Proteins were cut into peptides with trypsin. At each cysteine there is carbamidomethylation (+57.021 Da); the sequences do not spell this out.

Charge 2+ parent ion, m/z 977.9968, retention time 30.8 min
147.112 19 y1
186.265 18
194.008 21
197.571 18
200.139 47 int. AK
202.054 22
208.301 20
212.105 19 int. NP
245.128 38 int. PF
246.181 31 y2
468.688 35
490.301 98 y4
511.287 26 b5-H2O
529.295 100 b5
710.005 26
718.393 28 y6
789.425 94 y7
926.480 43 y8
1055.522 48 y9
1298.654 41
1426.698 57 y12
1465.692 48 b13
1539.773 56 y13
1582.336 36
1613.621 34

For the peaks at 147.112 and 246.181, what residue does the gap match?
gap=99.069; residue=valine (V); residue mass=99.068

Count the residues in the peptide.
Residue count: 17.

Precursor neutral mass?
Evaluating 2 × (m/z − 1.00728) gives 1953.979 Da.

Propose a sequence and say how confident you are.
ESAKLELEEHANNPFVK, probability 99%

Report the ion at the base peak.
m/z 529.295 represents b5, namely the first 5 residues (ESAKL), charge 1+.

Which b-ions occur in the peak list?
b5 and b13.

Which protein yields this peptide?
Acyl-[acyl-carrier-protein]--UDP-N-acetylglucosamine O-acyltransferase (lpxA, O25927, Helicobacter pylori), residues 226 to 242.